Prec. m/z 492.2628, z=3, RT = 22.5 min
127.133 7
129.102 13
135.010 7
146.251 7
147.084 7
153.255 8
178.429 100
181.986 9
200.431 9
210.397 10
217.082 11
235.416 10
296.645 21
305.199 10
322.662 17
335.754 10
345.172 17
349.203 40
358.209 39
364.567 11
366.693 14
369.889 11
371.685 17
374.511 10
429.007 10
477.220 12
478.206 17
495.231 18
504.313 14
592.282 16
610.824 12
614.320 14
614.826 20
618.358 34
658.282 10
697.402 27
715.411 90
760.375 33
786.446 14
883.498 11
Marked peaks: nothing assigned
Hits: not identified

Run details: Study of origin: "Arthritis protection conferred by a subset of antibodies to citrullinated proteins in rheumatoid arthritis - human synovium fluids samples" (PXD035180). The sample originates from Homo sapiens. Conditions of this sample: material: synovial fluid, immunoprecipitated; clinical group: rheumatoid arthritis. Protease: trypsin. Instrument used: Orbitrap Fusion Lumos. Fragmentation used: HCD.